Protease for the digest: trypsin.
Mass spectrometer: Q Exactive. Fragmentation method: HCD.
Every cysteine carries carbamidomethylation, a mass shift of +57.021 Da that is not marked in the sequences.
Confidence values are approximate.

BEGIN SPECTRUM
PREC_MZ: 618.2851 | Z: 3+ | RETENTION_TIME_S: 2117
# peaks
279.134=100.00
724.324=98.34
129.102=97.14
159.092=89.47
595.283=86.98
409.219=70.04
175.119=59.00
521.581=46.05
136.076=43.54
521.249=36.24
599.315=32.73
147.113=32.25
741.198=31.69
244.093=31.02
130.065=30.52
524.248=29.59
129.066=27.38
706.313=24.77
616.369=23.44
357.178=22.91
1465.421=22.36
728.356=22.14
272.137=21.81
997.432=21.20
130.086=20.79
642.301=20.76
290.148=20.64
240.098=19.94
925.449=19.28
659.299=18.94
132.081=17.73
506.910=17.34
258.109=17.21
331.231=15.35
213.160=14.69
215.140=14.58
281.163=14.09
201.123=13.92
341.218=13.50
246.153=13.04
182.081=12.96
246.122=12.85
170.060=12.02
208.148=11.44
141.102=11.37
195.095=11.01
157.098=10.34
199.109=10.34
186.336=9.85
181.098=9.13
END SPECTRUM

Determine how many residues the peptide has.
Residue count: 15.

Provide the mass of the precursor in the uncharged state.
Subtract 1.00728 from the m/z and multiply the result by 3: 1851.833 Da.

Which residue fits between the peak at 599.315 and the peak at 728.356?
Measured gap 129.041 versus residue mass 129.043: a match to glutamate (E).

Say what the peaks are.
y1 +R 175.119
y2 +A 246.153
y3 +Y 409.219
y4 +D 524.248
y5 +A 595.283
y6 +E 724.324
y8 +SW 997.432
b5 599.315
b6 +E 728.356
y6-H2O 706.313
int(QE-H2O) 240.098
int(EN) 244.093
int(QE) 258.109
int(VEQ) 357.178
imm(Y) 136.076
imm(W) 159.092

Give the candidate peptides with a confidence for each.
KQENVEQSWEADYAR
Conf.: near certain, 99%

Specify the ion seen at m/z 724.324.
That peak, m/z 724.324, is y6: the last 6 residues (EADYAR), charge 1+.